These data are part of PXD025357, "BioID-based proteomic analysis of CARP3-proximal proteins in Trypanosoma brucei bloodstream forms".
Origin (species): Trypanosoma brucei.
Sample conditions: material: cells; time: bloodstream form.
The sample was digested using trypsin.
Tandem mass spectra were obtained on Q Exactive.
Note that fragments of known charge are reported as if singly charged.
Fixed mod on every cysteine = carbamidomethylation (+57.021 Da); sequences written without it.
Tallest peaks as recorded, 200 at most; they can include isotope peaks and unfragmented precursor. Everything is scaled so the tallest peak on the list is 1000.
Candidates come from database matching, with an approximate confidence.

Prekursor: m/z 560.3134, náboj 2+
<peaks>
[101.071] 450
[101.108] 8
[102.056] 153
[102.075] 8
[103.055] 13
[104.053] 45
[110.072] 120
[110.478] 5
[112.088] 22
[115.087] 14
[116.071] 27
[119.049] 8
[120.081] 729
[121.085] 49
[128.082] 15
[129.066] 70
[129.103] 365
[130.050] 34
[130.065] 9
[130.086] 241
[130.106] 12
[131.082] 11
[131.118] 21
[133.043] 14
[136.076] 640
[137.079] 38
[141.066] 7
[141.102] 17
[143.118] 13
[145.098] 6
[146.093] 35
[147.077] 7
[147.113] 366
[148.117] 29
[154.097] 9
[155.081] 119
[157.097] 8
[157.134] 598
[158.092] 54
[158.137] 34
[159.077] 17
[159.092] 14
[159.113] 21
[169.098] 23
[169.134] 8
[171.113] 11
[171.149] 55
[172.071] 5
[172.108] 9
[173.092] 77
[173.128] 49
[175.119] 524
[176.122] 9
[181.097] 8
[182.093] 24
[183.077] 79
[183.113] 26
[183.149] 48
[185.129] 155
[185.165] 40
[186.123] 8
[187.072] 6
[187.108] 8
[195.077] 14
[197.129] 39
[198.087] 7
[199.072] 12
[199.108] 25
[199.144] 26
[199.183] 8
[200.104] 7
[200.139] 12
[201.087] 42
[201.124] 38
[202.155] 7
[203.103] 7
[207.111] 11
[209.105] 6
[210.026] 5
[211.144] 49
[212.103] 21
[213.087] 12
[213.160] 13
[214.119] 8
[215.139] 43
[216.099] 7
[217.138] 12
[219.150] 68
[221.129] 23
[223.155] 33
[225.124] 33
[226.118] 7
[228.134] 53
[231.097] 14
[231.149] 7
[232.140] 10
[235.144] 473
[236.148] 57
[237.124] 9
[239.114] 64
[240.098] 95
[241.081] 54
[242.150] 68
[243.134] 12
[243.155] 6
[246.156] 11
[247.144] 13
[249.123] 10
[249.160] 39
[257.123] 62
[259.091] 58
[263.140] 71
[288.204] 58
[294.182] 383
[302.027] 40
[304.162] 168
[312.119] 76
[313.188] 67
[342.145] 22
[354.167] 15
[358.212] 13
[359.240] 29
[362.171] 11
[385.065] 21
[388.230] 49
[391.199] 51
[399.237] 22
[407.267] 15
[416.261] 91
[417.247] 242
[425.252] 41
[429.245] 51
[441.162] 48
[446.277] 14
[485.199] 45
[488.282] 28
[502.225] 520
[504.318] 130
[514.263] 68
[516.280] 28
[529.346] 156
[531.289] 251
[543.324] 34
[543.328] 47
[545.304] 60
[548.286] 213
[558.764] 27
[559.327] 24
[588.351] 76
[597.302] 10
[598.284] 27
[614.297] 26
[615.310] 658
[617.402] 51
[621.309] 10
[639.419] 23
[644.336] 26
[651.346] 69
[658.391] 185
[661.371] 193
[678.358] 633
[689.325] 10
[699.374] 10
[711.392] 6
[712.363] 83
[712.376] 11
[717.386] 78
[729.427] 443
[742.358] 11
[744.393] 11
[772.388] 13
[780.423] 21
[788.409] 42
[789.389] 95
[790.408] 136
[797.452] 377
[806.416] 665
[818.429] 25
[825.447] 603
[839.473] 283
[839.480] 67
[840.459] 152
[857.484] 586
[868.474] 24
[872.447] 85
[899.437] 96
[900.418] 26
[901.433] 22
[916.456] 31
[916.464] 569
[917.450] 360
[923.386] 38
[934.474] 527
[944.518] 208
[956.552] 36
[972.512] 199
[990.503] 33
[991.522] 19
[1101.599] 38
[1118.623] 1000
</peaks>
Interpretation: YVQAELQLR (very high, 99%)
Formula: C50H82N14O15; Matched intensity: 24%; Bond coverage: 8 of 8; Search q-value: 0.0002; Measured neutral mass: 1118.612 Da; Residues the ladder does not order: none
Matched peaks:
y1	175.119
y2	288.204
y3	416.261
y4	529.346
y5	658.391
y6	729.427
y7	857.484
y7²⁺	429.245
y8	956.552
b2	263.140
b3	391.199
y1-NH3	158.092
y3-NH3	399.237
y7-H2O	839.473
y7-NH3	840.459
a2	235.144
Imm-Q	101.071
Imm-E	102.056
Imm-R-NH3	112.088
Imm-Y	136.076
Imm-Q M+1	102.075
Imm-Y M+1	137.079
y1 M+1	176.122
a2 M+1	236.148